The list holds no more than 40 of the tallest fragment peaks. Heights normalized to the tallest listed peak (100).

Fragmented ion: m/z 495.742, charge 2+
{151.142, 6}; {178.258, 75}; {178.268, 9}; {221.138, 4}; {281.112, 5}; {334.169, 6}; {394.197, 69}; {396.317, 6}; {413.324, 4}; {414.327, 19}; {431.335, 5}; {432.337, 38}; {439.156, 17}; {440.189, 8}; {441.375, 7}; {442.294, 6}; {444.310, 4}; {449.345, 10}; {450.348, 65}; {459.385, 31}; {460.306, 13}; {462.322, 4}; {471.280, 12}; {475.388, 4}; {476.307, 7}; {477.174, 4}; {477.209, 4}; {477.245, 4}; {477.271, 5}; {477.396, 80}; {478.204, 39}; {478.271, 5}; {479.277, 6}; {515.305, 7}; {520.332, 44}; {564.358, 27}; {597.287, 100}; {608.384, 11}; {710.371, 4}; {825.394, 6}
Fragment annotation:
| m/z | ion |
|---|---|
| 281.11 | y2 |
| 394.20 | y3 |
| 597.29 | b6 |
| 710.37 | b7 |
| 825.39 | b8 |
What it could be:
- DVPDGILDF (confidence 0.90)
Monoisotopic mass: 989.4706 Da; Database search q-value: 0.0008; Observed mass: 989.469 Da

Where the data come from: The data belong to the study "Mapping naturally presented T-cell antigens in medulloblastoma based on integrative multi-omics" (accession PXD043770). Sample source (organism): Homo sapiens. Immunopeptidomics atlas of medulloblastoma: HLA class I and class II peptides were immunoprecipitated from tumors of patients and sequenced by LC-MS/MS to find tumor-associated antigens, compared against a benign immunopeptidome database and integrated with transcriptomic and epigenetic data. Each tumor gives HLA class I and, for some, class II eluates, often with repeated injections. Recorded for this sample: material: brain tumor tissue; clinical group: medulloblastoma; extract: HLA class I immunoprecipitation (W6/32). Prep note: protease digestion skipped. The spectra come from Orbitrap Fusion Lumos, and fragmentation was by CID.